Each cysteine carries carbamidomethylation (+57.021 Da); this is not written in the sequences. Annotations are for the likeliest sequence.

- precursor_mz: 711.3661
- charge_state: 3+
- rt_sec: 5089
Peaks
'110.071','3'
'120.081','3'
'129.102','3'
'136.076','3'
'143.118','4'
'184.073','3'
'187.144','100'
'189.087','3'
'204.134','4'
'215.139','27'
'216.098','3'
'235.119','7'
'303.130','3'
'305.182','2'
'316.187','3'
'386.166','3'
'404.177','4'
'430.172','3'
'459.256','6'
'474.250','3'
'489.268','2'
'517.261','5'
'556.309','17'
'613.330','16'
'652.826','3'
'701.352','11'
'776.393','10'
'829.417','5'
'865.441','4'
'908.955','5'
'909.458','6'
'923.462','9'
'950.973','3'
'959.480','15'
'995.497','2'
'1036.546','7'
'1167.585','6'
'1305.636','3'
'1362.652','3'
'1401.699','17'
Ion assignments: y_2 +GK = 204.13, y_3 +T = 305.18, y_5 +PG = 459.26, y_6 +P = 556.31, y_7 +G = 613.33, y_8 +Y = 776.39, y_9 +F = 923.46, y_10 +L = 1036.55, y_11 +M = 1167.59, y_12++ +H = 652.83, y_13 +P = 1401.70, y_13++ = 701.35, y_16++ +TNL = 865.44, y_17++ +S = 908.96, y_18++ +T = 959.48, b_2 +TL = 215.14, b_3 +T = 316.19, y_1-H2O = 129.10, y_18-NH3++ = 950.97, b_9-H2O++ = 474.25, a_2 = 187.14, internal TS = 189.09, internal TN = 216.10, internal PH = 235.12, internal STN = 303.13, internal TSTN = 404.18, immonium H = 110.07, immonium F = 120.08, immonium Y = 136.08, y_17++ iso1 = 909.46
First choice: TLTSTNLPHMLFYGPPGTGK [99%]
Mods: none
Molecular formula: C97H150N24O28S
Theoretical neutral mass: 2131.0772 Da
Precursor mass error: -0.3 ppm
From protein: Replication factor C subunit 2 (A0A0F7SQV0)
Protein positions: 62-81
Taxon: Phaffia rhodozyma
Observed mass: 2131.076 Da

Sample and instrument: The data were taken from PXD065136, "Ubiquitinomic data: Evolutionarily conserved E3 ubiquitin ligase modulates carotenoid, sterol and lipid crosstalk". Sampled organism(s): Phaffia rhodozyma. Sample details: strain: CBS 6938; genotype: wild type; material: cells; time: 12 h culture; extract: K-ε-GG ubiquitin remnant peptide enrichment. Protease used: trypsin. MS2 spectra: HCD, acquired on Q Exactive HF-X.